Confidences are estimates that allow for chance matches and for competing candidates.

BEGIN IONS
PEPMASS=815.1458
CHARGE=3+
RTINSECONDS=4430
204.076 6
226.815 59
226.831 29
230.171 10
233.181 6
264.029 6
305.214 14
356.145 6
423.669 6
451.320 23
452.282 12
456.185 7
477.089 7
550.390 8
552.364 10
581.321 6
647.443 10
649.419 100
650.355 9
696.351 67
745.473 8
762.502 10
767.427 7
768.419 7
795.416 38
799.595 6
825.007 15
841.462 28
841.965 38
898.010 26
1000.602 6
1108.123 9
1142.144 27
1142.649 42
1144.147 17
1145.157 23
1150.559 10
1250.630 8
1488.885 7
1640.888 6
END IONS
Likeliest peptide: [+304.2071]-FEDVPEEVK[+304.2071]IPTK[+304.2071]
Probability correct: 0.99
Elemental formula: C94[13C]21H186N18[15N]6O32 | Matched intensity: 59% | Bond coverage: 9 of 12 | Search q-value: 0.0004 | Protein match: Lipoprotein (Bd3118, Q6MIN5) | Residues: 36-48 | Species: Bdellovibrio bacteriovorus | Measured neutral mass: 2442.416 Da
Annotated peaks: 649.42 (y3), 696.35 (b3), 841.97 (b9^2+ 13C), 795.42 (b4), 841.46 (b9^2+), 898.01 (b10^2+), 451.32 (y1), 825.01 (y9^2+), 305.21 (whole tag), 452.28 (b1), 552.36 (y2), 762.50 (y4), 647.44 (y6^2+), 1150.56 (b7), 745.47 (y4-NH3), 767.43 (a4), 581.32 (b2), 1000.60 (internal-PEEVK[+304.2071]I), 356.15 (internal-PEE)

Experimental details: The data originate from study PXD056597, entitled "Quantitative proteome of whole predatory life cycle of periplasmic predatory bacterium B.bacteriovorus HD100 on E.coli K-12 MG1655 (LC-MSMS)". The sample was taken from Bdellovibrio bacteriovorus HD100. Sample conditions: strain: HD100 and K-12 MG1655; material: cell pellet; genotype: wild type; medium: Ca/HEPES buffer. For digestion, trypsin was used. The instrument used was Orbitrap Fusion Lumos.